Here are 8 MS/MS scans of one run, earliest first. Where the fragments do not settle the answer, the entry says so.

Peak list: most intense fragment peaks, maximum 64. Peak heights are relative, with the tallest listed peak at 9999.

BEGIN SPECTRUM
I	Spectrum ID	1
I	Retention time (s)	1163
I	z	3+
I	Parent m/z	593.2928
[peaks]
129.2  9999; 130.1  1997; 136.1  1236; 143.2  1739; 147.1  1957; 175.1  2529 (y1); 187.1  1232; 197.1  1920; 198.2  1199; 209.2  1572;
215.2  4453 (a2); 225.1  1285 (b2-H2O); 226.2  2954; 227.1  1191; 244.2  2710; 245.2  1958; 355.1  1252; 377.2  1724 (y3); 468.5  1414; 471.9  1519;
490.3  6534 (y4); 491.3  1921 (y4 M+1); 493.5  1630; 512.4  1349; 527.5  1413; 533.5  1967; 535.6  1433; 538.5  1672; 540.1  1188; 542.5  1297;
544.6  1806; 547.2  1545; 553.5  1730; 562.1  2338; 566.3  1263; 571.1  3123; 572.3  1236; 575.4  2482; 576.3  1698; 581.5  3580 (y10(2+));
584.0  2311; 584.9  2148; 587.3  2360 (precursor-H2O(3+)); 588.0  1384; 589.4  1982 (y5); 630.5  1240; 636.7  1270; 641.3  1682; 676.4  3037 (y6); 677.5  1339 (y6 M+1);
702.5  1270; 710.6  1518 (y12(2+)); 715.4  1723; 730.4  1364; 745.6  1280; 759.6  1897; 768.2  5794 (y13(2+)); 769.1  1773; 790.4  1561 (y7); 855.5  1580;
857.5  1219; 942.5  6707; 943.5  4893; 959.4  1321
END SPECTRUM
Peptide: ELDEEKDKNSVLSDR as its M+1 isotope
Est. probability: 0.99
Modified residues: none
Calculated mass: 1775.8537 Da
Order not fixed by the main ion series: E1-L2, K6-K8, S13-D14

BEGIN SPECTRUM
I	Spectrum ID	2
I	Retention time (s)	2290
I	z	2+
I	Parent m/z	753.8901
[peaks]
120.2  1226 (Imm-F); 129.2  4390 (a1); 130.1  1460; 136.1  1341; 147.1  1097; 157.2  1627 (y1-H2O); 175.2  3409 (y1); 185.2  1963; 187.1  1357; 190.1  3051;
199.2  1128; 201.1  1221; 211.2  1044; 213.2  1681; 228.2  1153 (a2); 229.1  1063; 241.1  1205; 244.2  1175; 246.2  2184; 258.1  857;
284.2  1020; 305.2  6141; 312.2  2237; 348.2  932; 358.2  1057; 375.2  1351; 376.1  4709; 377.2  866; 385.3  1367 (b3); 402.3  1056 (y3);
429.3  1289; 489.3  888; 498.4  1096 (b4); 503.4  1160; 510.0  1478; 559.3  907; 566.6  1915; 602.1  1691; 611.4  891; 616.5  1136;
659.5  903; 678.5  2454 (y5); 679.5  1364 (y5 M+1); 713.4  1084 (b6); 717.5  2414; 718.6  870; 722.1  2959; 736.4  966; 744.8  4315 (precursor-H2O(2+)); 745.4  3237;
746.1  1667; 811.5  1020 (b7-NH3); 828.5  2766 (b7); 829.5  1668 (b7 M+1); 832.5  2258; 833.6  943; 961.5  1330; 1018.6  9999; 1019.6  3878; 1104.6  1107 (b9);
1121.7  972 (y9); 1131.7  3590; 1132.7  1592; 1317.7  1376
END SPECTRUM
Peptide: RVELQSDFENLR as its M+1 isotope
Est. probability: 0.99
Modified residues: none
Calculated mass: 1504.7634 Da
Order not fixed by the main ion series: R1-E3, Q5-S6, F8-E9, N10-L11

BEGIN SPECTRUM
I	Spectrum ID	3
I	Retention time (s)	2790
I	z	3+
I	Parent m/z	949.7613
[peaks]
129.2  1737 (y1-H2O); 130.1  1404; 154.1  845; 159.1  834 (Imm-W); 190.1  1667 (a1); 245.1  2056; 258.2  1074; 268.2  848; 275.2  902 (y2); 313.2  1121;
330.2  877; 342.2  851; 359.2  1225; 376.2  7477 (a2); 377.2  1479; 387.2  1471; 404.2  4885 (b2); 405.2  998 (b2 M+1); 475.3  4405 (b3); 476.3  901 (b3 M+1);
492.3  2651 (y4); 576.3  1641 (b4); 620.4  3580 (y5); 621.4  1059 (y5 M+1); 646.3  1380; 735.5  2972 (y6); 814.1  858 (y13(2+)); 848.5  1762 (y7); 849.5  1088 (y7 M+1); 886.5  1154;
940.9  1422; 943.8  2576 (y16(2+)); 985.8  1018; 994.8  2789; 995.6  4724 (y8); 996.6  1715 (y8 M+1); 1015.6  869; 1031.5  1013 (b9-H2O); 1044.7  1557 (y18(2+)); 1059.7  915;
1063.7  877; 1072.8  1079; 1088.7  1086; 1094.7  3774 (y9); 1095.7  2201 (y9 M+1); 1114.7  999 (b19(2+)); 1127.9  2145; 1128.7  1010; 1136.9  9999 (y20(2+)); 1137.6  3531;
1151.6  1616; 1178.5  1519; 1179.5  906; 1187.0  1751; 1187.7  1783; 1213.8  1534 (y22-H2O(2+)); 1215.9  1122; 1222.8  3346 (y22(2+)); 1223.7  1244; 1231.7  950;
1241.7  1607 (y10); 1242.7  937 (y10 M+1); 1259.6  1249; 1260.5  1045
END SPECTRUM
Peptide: [Carbamidomethyl]-C[Carbamidomethyl]WATPSSDSGDKEQFVFIDKGC[Carbamidomethyl]QK
Est. probability: 0.55

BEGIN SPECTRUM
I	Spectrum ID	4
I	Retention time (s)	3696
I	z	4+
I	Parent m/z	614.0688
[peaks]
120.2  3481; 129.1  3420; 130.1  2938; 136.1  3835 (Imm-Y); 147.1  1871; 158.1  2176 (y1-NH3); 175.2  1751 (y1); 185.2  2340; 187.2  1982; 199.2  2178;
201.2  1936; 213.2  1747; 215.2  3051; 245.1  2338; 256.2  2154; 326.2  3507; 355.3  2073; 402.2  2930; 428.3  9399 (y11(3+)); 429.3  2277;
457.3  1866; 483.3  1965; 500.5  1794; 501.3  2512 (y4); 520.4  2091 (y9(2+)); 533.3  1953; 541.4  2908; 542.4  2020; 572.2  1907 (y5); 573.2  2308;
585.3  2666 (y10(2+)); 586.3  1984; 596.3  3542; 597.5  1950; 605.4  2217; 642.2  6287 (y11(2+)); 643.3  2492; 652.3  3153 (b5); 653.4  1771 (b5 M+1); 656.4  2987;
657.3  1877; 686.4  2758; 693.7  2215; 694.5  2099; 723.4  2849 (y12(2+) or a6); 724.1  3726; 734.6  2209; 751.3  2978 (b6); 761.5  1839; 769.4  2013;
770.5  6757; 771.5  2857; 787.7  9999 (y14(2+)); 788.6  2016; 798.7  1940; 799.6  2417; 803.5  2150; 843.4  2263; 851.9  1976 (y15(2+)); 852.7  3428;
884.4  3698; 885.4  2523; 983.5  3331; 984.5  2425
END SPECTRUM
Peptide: EH[Carbamidomethyl]QAEVEGAYNELLQLAAVRR
Est. probability: 0.55
Lower-ranked matches: E[Carbamidomethyl]HQAEVEGAYNELLQLAAVRR, 0.10; EHQAE[Carbamidomethyl]VEGAYNELLQLAAVRR, 0.05
The site of the modification is ambiguous.

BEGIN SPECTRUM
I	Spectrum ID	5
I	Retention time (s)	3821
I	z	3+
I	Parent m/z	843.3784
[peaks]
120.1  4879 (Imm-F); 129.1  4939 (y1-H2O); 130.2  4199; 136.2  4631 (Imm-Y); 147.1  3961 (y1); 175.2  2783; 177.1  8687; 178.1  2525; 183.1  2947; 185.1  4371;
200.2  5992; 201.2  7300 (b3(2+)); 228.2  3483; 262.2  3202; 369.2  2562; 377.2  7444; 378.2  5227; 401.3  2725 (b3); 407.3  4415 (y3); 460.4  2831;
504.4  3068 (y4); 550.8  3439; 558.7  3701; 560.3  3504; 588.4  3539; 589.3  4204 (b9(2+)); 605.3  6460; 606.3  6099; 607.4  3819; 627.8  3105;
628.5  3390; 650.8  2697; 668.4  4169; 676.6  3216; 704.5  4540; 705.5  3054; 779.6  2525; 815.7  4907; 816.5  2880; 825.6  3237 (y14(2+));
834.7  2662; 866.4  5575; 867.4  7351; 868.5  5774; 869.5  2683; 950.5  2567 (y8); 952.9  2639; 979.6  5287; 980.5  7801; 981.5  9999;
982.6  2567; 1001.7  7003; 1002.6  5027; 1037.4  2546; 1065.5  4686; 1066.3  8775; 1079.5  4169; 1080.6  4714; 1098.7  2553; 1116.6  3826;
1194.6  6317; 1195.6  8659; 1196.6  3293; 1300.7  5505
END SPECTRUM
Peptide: DERDDC[Carbamidomethyl]SWITANNPDAYPLFK as its M+1 isotope
Est. probability: 0.70

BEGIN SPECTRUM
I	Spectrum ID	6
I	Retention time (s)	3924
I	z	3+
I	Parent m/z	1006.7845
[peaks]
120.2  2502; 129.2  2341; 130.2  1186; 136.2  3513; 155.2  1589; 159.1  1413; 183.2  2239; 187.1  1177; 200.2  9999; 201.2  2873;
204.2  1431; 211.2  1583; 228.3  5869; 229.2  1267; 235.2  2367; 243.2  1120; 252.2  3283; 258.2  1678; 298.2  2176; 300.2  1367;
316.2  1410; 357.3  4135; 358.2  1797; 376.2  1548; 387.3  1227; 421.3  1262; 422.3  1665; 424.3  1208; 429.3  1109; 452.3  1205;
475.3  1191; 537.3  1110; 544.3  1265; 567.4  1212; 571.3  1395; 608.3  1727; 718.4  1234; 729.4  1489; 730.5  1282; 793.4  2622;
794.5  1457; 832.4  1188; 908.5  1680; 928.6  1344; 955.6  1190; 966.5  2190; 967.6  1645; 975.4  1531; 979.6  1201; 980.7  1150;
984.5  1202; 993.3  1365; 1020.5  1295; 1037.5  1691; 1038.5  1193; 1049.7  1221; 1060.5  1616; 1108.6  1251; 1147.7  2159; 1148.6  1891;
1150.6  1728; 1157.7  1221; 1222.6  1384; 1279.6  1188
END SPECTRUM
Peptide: unidentified

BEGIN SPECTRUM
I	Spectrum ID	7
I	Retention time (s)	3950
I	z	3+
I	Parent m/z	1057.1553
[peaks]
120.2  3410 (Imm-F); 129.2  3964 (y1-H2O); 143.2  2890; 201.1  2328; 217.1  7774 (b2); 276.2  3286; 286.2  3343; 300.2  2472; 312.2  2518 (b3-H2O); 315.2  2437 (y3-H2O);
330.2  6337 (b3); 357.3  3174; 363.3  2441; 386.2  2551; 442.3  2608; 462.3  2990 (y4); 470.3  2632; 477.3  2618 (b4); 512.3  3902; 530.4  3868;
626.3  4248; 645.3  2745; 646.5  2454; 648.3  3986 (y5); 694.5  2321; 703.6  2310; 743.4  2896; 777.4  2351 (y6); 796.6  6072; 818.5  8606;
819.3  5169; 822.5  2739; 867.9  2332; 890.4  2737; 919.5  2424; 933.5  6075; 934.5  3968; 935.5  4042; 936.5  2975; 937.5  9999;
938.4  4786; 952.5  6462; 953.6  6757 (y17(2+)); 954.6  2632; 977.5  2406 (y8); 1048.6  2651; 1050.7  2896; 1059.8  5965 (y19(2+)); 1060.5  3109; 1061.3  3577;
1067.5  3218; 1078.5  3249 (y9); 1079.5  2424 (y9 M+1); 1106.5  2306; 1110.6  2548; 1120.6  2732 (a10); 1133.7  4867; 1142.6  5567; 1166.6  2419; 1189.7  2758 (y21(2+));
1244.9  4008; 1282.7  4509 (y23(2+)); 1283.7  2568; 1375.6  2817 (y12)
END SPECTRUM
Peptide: SELFQADIFPDTKGDEPSLTAEEWEEGK as its M+1 isotope
Est. probability: 0.90
Modified residues: none
Calculated mass: 3167.4459 Da
Order not fixed by the main ion series: S1-E2, A6-D7, I8-F9, P10-D11, T12-E16, P17-L19, A21-E22, E25-K28

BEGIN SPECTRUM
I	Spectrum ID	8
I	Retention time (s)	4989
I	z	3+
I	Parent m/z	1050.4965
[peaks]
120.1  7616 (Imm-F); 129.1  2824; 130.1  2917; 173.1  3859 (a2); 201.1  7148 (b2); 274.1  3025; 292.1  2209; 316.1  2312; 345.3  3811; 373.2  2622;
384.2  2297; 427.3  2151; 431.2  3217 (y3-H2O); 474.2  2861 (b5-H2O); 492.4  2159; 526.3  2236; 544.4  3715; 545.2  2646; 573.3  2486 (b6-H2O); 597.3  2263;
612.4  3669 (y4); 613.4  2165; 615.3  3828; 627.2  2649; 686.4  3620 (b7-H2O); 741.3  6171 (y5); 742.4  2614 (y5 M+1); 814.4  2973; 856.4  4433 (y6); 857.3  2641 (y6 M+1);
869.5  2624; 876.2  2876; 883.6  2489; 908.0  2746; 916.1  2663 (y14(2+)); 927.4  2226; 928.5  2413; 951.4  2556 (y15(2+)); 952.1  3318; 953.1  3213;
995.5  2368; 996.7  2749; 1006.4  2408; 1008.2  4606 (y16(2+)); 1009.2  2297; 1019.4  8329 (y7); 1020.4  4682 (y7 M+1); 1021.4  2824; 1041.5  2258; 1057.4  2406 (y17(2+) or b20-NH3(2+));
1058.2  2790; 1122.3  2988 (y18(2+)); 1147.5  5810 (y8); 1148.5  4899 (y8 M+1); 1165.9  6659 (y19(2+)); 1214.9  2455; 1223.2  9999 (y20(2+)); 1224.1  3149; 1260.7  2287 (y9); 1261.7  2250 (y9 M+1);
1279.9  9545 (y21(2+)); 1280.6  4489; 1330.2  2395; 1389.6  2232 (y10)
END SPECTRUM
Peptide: AEFGSVLDSEVIAQALEELKYDEYNC[Carbamidomethyl]R as its M+1 isotope
Est. probability: 0.99
Modified residues: carbamidomethylation on C26
Calculated mass: 3147.4707 Da
Order not fixed by the main ion series: A1-E2, F3-V6, E10-V11, Q14-E17, Y24-R27

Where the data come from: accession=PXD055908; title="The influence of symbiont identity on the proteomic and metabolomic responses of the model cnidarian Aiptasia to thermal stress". The sample is from Exaiptasia diaphana. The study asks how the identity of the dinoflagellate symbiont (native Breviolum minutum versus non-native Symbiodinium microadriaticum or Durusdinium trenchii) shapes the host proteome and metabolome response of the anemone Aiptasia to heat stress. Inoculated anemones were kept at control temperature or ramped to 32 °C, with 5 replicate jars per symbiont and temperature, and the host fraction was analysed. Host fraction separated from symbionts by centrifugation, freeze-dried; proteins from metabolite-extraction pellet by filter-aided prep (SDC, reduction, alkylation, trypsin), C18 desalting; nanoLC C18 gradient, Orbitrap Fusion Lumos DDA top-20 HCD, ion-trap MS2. Experimental condition: material: host tissue fraction (symbionts removed). Cleaved with trypsin. Run on Orbitrap Fusion Lumos, fragmented with HCD. The fragment scans are low resolution (about ±0.5 m/z).